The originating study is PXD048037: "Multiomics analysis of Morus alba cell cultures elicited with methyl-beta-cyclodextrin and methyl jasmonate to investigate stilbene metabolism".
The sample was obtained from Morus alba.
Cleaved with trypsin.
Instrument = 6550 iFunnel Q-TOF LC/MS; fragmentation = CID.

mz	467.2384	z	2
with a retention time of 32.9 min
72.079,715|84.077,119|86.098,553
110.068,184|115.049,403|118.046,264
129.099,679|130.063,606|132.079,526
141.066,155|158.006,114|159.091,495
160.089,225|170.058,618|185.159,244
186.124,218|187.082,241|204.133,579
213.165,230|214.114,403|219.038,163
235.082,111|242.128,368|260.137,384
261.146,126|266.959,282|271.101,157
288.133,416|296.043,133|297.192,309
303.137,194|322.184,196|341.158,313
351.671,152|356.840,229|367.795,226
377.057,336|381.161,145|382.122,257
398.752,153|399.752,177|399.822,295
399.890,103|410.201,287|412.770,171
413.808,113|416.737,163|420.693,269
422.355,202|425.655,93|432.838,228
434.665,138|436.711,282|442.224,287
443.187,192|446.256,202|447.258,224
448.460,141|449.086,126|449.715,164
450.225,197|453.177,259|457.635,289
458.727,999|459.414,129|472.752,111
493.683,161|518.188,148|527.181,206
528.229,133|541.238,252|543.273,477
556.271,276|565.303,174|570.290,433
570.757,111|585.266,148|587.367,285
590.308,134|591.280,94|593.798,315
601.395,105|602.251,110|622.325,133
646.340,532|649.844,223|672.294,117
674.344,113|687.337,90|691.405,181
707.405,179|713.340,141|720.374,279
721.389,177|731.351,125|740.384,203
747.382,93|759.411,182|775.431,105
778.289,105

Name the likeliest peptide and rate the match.
  WTAEIEGK | 95%

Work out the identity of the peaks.
204.13: y2
446.26: y4
646.34: y6
747.38: y7
288.13: b2
186.12: y2-H2O
341.16: b3-H2O
260.14: a2
458.73: parent-NH3^2
86.10: L/I immonium
159.09: W immonium

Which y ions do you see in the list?
y2, y4, y6 and y7.